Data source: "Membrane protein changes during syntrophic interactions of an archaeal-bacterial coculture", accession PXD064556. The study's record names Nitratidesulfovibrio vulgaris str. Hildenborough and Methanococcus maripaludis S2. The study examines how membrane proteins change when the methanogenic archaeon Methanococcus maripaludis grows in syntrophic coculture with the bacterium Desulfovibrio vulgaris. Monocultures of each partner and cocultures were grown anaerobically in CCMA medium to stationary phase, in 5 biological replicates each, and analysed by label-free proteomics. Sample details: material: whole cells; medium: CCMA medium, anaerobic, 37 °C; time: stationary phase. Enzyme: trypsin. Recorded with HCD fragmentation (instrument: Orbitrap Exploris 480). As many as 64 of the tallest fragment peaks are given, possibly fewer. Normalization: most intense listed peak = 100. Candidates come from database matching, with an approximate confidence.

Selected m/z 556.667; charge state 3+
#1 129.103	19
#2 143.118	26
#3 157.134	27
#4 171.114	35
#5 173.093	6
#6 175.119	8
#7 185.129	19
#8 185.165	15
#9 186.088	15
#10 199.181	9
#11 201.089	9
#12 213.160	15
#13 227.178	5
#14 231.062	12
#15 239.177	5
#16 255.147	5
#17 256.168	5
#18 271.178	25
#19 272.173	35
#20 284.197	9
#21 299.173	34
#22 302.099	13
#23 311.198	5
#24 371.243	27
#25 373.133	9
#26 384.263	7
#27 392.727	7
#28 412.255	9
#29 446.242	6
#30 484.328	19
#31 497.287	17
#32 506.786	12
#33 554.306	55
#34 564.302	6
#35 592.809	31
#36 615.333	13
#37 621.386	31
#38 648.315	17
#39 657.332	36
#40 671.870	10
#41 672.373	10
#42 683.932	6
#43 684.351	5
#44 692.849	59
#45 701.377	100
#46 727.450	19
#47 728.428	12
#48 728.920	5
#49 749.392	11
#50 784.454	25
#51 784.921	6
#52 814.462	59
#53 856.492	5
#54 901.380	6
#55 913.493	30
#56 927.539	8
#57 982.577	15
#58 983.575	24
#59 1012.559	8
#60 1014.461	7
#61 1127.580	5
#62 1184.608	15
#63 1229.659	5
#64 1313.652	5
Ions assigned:
* 175.119 = y1 +R
* 727.450 = y6
* 856.492 = y7 +E
* 927.539 = y8 +A
* 1229.659 = y12
* 615.333 = y12(2+)
* 671.870 = y13(2+) +L
* 213.160 = b2 +VL
* 185.165 = a2
* 672.373 = y13(2+) M+1
Top hit: VLILSGGTAEPIDKVR (more likely than not, 65%); alternatively VLILSGGTAEPLDKVR (less likely, 25%)
Apparently also in the isolation window: VAIAEGDVEYHIVPR, 3+, precursor 556.63. Ions: b2 171.114, y2 272.173, b3 284.197, y3 371.243, y4 484.328, y5 621.386, y6 784.454, y7 913.493, y8 1012.559, y10 1184.608, y11 1313.652